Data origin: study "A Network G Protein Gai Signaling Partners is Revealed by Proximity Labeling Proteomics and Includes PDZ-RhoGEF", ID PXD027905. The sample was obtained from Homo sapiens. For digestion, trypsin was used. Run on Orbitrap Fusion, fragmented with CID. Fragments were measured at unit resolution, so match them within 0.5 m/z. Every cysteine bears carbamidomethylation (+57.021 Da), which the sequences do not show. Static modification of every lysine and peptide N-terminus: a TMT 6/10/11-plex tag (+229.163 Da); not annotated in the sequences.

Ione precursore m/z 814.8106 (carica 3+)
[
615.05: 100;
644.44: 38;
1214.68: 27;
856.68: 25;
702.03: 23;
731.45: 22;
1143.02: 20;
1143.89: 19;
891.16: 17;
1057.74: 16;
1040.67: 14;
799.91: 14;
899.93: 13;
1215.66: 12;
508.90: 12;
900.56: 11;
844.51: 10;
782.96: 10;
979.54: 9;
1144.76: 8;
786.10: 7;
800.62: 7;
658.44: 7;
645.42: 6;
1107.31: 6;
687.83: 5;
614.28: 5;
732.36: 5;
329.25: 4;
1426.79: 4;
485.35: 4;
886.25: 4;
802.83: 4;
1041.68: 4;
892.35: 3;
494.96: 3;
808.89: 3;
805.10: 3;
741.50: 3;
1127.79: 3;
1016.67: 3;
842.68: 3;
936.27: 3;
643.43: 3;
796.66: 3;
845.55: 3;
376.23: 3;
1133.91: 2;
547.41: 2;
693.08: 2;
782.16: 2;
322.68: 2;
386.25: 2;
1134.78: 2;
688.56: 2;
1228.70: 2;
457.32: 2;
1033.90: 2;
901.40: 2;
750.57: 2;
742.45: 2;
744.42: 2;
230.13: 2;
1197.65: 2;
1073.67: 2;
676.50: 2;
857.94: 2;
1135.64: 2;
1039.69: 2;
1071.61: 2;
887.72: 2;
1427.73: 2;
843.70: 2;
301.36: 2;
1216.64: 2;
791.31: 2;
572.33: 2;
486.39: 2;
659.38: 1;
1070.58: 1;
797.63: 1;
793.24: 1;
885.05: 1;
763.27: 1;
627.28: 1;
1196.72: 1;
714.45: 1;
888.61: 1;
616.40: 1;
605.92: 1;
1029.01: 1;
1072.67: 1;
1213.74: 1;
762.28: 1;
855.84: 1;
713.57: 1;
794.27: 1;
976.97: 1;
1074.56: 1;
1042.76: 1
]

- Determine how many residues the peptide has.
  18 residues in total.

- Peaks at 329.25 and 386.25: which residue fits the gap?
  The two peaks differ by 57.00; this matches glycine (G), residue mass 57.02.

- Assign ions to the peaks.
  y1 +K: 376.23
y3 +GN: 547.41
y4 +P: 644.44
y4^2: 322.68
y5 +S: 731.45
y6 +L: 844.51
y8 +PV: 1040.67
y9 +S: 1127.79
y10 +S: 1214.68
y12 +PD: 1426.79
y14^2 +SK: 936.27
y15^2 +S: 979.54
y17^2 +GV: 1057.74
b1 +V: 329.25
b2 +G: 386.25
b3 +V: 485.35
b6 +SSK: 1016.67
b6^2: 508.90
b8 +PD: 1228.70
b8^2: 615.05
b9^2 +S: 658.44
b10^2 +S: 702.03
b12^2 +PV: 799.91
b13^2 +L: 856.68
b14^2 +S: 899.93
b10-H2O^2: 693.08
b11-H2O^2: 741.50
b14-H2O^2: 891.16
a3: 457.32
b3 isotope: 486.39
y4 isotope: 645.42
y5 isotope: 732.36
y6 isotope: 845.55
y8 isotope: 1041.68
y10 isotope: 1215.66
y12 isotope: 1427.73

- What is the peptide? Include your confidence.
  VGVSSKPDSSPVLSPGNK, very strong, 99%